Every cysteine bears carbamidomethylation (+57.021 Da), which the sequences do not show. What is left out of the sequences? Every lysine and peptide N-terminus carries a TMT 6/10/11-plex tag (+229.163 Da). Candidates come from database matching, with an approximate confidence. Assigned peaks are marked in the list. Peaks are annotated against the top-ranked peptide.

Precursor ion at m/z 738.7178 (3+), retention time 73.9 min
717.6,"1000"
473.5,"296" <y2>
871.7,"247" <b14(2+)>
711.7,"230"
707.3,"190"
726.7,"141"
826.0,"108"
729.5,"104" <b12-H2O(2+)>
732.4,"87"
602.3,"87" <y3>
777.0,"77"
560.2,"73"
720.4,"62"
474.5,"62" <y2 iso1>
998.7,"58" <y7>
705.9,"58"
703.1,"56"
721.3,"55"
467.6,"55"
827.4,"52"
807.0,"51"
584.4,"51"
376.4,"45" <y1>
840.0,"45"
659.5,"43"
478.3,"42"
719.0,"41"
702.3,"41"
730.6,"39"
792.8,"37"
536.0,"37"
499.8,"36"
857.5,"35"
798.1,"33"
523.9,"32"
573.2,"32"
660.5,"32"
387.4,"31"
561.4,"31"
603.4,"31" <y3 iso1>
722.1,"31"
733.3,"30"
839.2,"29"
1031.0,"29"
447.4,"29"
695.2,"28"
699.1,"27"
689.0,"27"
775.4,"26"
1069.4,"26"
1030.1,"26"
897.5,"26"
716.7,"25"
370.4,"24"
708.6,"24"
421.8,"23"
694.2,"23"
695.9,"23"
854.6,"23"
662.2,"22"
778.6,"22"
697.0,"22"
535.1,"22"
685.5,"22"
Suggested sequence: GPM[+15.9949]NQCLVATGTHEPK
Match confidence: very high, 99%
Modified residues: oxidation on M3
Chemical formula: C88[13C]8H158N24[15N]2O29S2
Calculated mass: 2213.1339 Da
Precursor mass error: -1.0 ppm
Intensity explained: 21%
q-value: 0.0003
Protein's organism: Homo sapiens

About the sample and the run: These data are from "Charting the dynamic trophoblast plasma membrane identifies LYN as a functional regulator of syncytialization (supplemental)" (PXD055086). The material is from Homo sapiens. Protease used: trypsin. The fragmentation method was CID, and the measurements were made on Orbitrap Fusion Lumos. Expect fragment mass errors of up to 0.5 m/z.